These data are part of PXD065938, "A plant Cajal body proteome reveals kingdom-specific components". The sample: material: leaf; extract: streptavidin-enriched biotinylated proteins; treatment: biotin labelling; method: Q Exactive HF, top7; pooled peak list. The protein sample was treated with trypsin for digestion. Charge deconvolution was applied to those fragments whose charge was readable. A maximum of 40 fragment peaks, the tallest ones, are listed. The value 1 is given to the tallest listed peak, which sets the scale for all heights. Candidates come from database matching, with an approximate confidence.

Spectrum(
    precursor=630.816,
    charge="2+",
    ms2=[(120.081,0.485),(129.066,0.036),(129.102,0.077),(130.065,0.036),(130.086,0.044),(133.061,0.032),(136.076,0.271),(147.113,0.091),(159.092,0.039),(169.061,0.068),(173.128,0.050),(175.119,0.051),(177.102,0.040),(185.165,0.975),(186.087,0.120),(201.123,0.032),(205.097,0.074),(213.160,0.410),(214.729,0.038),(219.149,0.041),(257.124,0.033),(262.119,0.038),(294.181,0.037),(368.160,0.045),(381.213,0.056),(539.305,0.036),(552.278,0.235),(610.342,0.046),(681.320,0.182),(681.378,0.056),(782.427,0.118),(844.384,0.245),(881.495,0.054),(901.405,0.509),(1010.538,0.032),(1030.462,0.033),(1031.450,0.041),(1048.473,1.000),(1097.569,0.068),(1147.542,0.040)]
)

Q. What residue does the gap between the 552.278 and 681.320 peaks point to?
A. With a residue mass of 129.043, glutamate (E) matches the gap of 129.042.

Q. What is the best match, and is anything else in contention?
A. LVFGYEGNSFK, probability 99%

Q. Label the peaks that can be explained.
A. immonium F at 120.081, y1-H2O at 129.102, y1-NH3 at 130.086, immonium Y at 136.076, y1 at 147.113, int(FG-CO) at 177.102, a2 at 185.165, int(FG) at 205.097, b2 at 213.160, y2 at 294.181, int(FGY) at 368.160, y3 at 381.213, y5 at 552.278, y6 at 681.320, y7 at 844.384, y8 at 901.405, y9-H2O at 1030.462, y9-NH3 at 1031.450, y9 at 1048.473, y10 at 1147.542

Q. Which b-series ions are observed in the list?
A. b2.

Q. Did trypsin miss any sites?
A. No, none.

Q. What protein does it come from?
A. Uncharacterized protein LOC104231828 isoform X1 (LOC104231828, A0A1U7X8D2, Nicotiana sylvestris), residues 260 to 270; number of other genes with the same peptide: 1.

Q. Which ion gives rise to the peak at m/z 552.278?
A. That peak, m/z 552.278, is y5: the last 5 residues (GNSFK), charge 1+.